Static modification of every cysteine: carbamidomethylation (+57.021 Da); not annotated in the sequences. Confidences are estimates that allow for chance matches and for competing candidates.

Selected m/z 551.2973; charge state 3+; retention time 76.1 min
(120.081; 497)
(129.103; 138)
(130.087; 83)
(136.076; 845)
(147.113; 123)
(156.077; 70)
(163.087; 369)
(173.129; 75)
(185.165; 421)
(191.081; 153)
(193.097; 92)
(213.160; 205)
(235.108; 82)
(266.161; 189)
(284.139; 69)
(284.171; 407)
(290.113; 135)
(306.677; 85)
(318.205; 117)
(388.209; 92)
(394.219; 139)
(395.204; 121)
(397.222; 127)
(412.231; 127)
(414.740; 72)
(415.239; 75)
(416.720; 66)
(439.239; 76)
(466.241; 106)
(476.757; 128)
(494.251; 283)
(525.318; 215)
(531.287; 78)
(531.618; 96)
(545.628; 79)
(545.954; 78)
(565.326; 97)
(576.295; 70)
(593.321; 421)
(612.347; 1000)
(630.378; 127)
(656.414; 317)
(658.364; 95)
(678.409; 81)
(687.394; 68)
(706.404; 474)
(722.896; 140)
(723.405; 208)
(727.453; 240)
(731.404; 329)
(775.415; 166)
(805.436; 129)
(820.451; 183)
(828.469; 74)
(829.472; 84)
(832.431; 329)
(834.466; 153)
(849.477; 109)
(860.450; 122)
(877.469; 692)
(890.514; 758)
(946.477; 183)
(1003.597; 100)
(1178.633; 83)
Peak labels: 147.113 [y1 +K], 284.171 [y2 +H], 412.231 [y3 +Q], 525.318 [y4 +L], 612.347 [y5 +S], 306.677 [y5++], 775.415 [y6 +Y], 388.209 [y6++], 832.431 [y7 +G], 416.720 [y7++], 946.477 [y8 +N], 731.404 [y12++], 191.081 [b1 +[Carbamyl]-F], 494.251 [b3 +FR], 593.321 [b4 +V], 706.404 [b5 +L], 820.451 [b6 +N], 877.469 [b7 +G], 439.239 [b7++], 129.103 [y1-H2O], 130.087 [y1-NH3], 266.161 [y2-H2O], 394.219 [y3-H2O], 395.204 [y3-NH3], 722.896 [y12-NH3++], 576.295 [b4-NH3], 860.450 [b7-NH3], 163.087 [a1], 565.326 [a4], 678.409 [a5], 849.477 [a7], 185.165 [VL-CO internal], 213.160 [VL internal], 466.241 [SLQH internal], 120.081 [imm F], 136.076 [imm Y]
Best match: [Carbamyl]-FFRVLNGYSLQHK [confident, 99%]
Calculated mass: 1650.8631 Da | Matched intensity: 71% | Cleavages seen: 11 of 12 | Source protein: Chromodomain-helicase-DNA-binding protein 4 (CHD4, Q14839) | Organism: Homo sapiens | Measured neutral mass: 1650.870 Da | Order not shown by the fragments: F2-R3

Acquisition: The sample analysed here came from Homo sapiens. Recorded for this sample: strain: U2OS; treatment: untreated; time: 0 h; extract: His10-SUMO-2 conjugate purification (denaturing). Digestion enzyme: trypsin. Fragmentation used: HCD.